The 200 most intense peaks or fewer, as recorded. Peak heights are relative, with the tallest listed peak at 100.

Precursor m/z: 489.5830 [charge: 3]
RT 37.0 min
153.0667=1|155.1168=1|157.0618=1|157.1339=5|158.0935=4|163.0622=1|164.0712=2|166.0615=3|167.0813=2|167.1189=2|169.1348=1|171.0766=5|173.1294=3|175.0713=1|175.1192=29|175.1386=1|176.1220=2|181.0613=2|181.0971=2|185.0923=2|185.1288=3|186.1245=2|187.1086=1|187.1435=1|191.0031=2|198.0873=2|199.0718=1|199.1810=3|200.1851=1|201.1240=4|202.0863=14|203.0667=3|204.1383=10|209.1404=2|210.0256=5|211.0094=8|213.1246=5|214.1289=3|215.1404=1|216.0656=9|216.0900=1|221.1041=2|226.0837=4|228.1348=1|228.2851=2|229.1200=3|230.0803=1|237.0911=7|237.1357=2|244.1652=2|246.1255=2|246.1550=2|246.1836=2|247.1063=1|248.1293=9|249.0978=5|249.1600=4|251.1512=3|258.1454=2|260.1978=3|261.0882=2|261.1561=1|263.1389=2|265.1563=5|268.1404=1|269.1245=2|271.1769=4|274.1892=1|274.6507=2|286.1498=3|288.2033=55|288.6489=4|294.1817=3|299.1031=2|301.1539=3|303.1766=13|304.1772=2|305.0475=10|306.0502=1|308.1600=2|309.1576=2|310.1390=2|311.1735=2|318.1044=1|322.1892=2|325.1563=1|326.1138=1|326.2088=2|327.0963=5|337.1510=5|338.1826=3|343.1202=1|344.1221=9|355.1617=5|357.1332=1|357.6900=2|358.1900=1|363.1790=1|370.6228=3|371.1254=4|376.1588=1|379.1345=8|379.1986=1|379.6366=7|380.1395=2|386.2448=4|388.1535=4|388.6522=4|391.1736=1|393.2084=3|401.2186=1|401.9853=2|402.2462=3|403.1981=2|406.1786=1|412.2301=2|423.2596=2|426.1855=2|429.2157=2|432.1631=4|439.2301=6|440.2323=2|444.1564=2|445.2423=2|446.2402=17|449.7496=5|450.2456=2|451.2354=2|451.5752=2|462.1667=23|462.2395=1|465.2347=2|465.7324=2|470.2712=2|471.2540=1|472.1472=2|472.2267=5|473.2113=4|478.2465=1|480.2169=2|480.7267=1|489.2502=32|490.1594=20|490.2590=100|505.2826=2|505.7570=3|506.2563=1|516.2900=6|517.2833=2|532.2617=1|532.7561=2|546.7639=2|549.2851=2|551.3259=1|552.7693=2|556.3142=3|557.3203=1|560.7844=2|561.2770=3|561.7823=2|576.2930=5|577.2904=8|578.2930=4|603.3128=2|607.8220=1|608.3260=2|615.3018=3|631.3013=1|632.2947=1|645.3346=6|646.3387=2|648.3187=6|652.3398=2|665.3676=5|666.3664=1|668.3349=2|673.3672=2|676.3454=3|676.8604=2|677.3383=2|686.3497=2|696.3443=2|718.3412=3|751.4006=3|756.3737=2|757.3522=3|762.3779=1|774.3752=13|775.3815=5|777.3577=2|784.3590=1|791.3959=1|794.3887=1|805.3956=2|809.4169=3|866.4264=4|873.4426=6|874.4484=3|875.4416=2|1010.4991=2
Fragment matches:
175.12 y1
774.38 y6
303.18 y2
873.44 y7
516.29 y4
645.33 y5
439.23 b4-H2O
576.29 b5-H2O
775.38 y6 isotope
288.65 b5-H2O^2+
158.09 y1-NH3
676.35 b6-NH3
286.15 y2-NH3
402.25 y3
561.28 y9-NH3^2+
757.35 y6-NH3
338.18 b6-H2O^2+
874.45 y7 isotope
505.76 y8^2+
311.17 b3-H2O
646.34 y5 isotope
304.18 y2 isotope
403.20 b7-NH3^2+
560.78 y9-H2O^2+
176.12 y1 isotope
198.09 b2-H2O
1010.50 y8
440.23 b4-H2O isotope
561.78 y9-NH3^2+ isotope
199.07 b2-NH3
506.26 y8^2+ isotope
Peptide: QSLQHVEENVQR
Confidence: very strong, 99%
Other possibilities: none
Elemental formula: C60H99N21O22
Precursor mass error: -0.1 ppm
Matched intensity: 17%
Backbone bonds with an ion: 8 of 11
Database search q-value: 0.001
Protein: DNA replication licensing factor MCM7 (MCM7, Q60GE6)
Residues: 642-653
Taxon: Bombyx mori

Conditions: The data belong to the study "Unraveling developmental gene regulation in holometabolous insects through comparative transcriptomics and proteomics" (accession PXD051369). The origin of the sample is Bombyx mori. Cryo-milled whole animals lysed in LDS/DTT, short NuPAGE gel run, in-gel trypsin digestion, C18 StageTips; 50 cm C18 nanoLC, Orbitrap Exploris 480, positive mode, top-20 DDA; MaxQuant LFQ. Experimental condition: material: whole animal; time: egg, freshly laid (white); stage: egg. Digestion was done with trypsin. Acquired on Orbitrap Exploris 480 with HCD.